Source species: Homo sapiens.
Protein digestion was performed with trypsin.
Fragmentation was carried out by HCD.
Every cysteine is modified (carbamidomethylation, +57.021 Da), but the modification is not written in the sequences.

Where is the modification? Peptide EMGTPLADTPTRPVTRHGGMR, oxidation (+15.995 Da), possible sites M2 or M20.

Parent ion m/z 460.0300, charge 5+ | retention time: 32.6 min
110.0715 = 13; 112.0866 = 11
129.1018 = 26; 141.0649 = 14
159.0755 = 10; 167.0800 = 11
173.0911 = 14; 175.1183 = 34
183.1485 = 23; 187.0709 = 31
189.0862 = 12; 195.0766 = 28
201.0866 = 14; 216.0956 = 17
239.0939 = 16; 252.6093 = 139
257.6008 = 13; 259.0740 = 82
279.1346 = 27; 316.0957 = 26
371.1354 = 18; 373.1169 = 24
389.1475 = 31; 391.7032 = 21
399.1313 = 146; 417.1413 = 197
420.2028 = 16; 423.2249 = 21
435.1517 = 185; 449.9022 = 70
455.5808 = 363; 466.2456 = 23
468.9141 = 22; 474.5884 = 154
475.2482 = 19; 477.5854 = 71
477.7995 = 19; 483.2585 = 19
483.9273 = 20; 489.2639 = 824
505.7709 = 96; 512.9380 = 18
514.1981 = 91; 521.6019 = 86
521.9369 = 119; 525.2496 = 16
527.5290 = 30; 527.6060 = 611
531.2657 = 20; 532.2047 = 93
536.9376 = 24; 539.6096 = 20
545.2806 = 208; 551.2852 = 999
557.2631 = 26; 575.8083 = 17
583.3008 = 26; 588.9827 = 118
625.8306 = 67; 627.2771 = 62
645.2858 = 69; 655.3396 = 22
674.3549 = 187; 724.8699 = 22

Answer: M2 (EM[Oxidation]GTPLADTPTRPVTRHGGMR). Putting the modification on M2 matches y13+++ at 489.2639, y14+++ at 527.6060 and y15+++ at 551.2852; putting it on M20 does not.

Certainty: 99%
Labelled peaks: {"y1": 175.1183, "y4": 420.2028, "y5": 557.2631, "y5++": 279.1346, "y9++": 505.7709, "y11+++": 423.2249, "y12+++": 455.5808, "y13+++": 489.2639, "y14+++": 527.6060, "y15+++": 551.2852, "y16+++": 588.9827, "b4": 435.1517, "b5": 532.2047, "b6": 645.2858, "y11-NH3++": 625.8306, "y12-NH3++": 674.3549, "y13-NH3++": 724.8699, "b2-H2O": 259.0740, "b3-H2O": 316.0957, "b4-H2O": 417.1413, "b5-H2O": 514.1981, "b6-H2O": 627.2771, "GT-H2O internal": 141.0649, "GT internal": 159.0755, "AD internal": 187.0709, "immonium H": 110.0715, "immonium R-NH3": 112.0866}